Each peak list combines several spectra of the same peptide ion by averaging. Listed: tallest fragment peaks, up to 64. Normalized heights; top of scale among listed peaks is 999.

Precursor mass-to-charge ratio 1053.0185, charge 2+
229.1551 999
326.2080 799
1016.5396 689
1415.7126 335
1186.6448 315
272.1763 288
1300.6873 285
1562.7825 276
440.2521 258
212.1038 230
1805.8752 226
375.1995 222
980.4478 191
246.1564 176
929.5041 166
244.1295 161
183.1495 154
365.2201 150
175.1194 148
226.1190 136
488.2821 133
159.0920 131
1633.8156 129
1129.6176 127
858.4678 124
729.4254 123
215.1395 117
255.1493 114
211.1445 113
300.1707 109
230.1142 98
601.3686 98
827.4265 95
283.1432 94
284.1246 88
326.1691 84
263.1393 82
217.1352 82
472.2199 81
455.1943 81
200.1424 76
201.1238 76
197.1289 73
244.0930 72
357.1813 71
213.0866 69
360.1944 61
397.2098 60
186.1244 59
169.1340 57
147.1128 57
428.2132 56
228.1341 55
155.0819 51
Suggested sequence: WLGDAFDNGISAEQLIEAR [firm, 99%]
Modifications: none
Elemental formula: C93H141N25O31
Protein match: Bifunctional uridylyltransferase/uridylyl-removing enzyme (glnD, P27249)
Location: 46-64
Taxon: Escherichia coli
Labelled peaks: y9 at 1016.5396, y13 at 1415.7126, y11 at 1186.6448, a2 at 272.1763, y12 at 1300.6873, y14 at 1562.7825, y17 at 1805.8752, y3 at 375.1995, y2 at 246.1564, y8 at 929.5041, y1 at 175.1194, y4 at 488.2821, imm W at 159.0920, y15 at 1633.8156, y10 at 1129.6176, y7 at 858.4678, y6 at 729.4254, b2 at 300.1707, y5 at 601.3686, b4 at 472.2199, internal IS at 201.1238, internal GDA at 244.0930, internal LGDA at 357.1813

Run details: Source species: Escherichia coli. Method used for fragmentation: HCD.